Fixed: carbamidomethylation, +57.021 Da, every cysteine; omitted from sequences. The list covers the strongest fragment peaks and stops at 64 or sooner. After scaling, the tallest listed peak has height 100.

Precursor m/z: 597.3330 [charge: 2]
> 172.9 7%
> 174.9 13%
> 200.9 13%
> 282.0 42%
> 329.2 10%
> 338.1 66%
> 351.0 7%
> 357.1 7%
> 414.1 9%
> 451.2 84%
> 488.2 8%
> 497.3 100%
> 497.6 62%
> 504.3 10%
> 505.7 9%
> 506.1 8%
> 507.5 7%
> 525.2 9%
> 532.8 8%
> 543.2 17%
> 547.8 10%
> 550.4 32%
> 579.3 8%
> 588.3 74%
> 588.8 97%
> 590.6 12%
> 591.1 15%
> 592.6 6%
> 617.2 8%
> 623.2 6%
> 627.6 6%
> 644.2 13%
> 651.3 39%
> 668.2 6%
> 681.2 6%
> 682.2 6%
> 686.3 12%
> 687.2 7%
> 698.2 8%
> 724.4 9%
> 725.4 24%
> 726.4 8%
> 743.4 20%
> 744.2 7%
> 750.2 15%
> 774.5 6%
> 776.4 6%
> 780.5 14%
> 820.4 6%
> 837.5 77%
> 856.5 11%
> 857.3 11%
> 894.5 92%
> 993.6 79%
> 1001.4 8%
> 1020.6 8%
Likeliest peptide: VTVGGETVLYR (secure)
Modified residues: none | Monoisotopic mass: 1192.6452 Da | Precursor error: +5.2 ppm | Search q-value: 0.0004 | Source protein: CO dehydrogenase/acetyl-CoA synthase delta subunit, TIM barrel (dsmv_0561, S7TGG6) | Protein positions: 73-83 | Species: Desulfococcus multivorans | Neutral mass: 1192.651 Da | Order taken from the database: none
Peak annotations:
y1 +R	174.9
y2 +Y	338.1
y3 +L	451.2
y4 +V	550.4
y5 +T	651.3
y6 +E	780.5
y7 +G	837.5
y8 +G	894.5
y9 +V	993.6
y9++	497.3
y10++ +T	547.8
b2 +VT	200.9
b4 +VG	357.1
b5 +G	414.1
b6 +E	543.2
b7 +T	644.2
b8 +V	743.4
b9 +L	856.5
y7-NH3	820.4
b3-H2O	282.0
b6-H2O	525.2
b8-H2O	725.4
b10-H2O	1001.4
a2	172.9
a4	329.2
precursor-H2O++	588.8
b8-H2O isotope	726.4
b8 isotope	744.2

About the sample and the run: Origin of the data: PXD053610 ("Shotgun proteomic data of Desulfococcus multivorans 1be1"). Species sampled: Desulfococcus multivorans DSM 2059. The sample: strain: 1be1 (DSM 2059); material: cells; extract: whole-cell lysate, tryptic digest (soluble proteins, shotgun). Peptides were generated by digestion with trypsin. Acquisition instrument: Bruker Daltonics amaZon series. MS2 resolution: low (0.5 m/z tolerance).